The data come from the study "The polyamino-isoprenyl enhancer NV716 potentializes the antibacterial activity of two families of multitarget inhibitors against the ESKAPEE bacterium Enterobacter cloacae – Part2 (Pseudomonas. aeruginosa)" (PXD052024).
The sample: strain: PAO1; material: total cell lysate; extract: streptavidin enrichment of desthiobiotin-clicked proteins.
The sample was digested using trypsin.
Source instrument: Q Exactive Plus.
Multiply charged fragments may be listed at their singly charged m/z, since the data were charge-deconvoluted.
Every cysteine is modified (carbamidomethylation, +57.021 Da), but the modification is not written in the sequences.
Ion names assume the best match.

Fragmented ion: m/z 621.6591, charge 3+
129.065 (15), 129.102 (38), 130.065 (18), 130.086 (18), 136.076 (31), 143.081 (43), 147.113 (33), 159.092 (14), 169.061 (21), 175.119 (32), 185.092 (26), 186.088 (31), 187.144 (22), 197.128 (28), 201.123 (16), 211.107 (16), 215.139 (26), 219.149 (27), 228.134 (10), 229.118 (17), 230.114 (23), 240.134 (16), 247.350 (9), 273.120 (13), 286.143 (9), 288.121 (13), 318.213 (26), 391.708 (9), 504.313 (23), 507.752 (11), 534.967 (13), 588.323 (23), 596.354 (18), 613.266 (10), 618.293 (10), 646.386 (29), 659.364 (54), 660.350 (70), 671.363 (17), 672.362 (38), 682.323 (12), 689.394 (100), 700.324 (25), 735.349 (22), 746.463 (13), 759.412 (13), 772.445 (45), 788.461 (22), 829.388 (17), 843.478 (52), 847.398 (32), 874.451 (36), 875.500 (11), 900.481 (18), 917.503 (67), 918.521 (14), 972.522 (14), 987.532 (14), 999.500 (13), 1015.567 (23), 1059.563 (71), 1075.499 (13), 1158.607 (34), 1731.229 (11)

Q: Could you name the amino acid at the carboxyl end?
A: K = lysine.

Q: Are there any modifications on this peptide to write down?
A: Yes; carbamylation on K17.

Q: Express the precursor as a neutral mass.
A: It is 1861.955 Da, since (m/z − 1.00728) × 3 gives that value.

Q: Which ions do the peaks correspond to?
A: 147.113: y1 +K, 318.213: y2 +K(+43.01), 504.313: y4 +SV, 689.394: y6 +GQ, 788.461: y7 +V, 917.503: y8 +E, 143.081: b2 +AA, 230.114: b3 +S, 700.324: b8, 847.398: b9 +F, 1075.499: b11 +VE, 129.102: y1-H2O, 130.086: y1-NH3, 672.362: y6-NH3, 900.481: y8-NH3, 829.388: b9-H2O, 273.120: internal SAN

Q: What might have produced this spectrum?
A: AASPTSANFVEVGQSVK(+43.01)K
P(correct): 90%

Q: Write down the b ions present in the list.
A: b2, b3, b8, b9 and b11.